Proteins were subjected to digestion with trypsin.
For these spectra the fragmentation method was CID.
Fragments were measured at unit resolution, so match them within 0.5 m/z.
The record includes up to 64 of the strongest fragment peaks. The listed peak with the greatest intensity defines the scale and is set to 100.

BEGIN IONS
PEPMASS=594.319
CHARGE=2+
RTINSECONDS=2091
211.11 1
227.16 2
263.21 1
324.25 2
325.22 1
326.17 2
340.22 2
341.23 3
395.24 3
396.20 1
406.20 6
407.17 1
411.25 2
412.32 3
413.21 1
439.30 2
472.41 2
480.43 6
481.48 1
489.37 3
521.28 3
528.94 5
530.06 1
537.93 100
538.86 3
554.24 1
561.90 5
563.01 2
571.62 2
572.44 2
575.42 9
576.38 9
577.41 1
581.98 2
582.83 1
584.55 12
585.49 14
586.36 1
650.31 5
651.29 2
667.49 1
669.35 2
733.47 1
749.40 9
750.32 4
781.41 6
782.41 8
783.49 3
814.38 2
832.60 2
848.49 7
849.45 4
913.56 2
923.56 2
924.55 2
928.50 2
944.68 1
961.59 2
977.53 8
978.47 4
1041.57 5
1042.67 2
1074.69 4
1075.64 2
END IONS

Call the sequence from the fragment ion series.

Precursor record: m/z 594.319 | charge 2+ | neutral mass 1186.623 Da.

Starting from water plus a proton (19.018), the y series reads from the C-terminus:
y? 406.20: +387.18 = a stretch that the mass alone does not identify
y? 521.28: +115.08 = D
y? 650.31: +129.03 = E
y? 749.40: +99.09 = V
y? 848.49: +99.09 = V
y? 977.53: +129.04 = E
y? 1074.69: +97.16 = P
Taking the last y ion from MH+ leaves 112.94 = L/I

Stepping through the b ions from the N-terminus, beginning from a proton (1.007):
b? 340.22: +339.21 = a stretch that the mass alone does not identify
b? 782.41: +442.19 = a stretch that the mass alone does not identify
b? 1041.57: +259.16 = maybe C + R, or K/Q + M; order not shown
The whole peptide (MH+ - H2O) lies 128.05 above the last b ion, matching K/Q

Putting the steps together: LPEVVED[259.16](K/Q). This is not a full sequence. I and L are not distinguished.

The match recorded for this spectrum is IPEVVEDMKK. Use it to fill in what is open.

MK weighs 259.135, for the gap of 259.16.
Whole peptide: calculated 1186.627 Da, measured 1186.623.

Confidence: 0.99
Explained peaks: b3 = 340.22; y3 = 406.20; y3 isotope = 407.17; y8 2+ = 489.37; y4 = 521.28; y9 2+ = 537.93; prec-H2O 2+ = 585.49; y5 = 650.31; y5 isotope = 651.29; y6 = 749.40; y6 isotope = 750.32; b7 = 782.41; b7 isotope = 783.49; y7 = 848.49; y7 isotope = 849.45; y8 = 977.53; y8 isotope = 978.47; b9 = 1041.57; b9 isotope = 1042.67; y9 = 1074.69; y9 isotope = 1075.64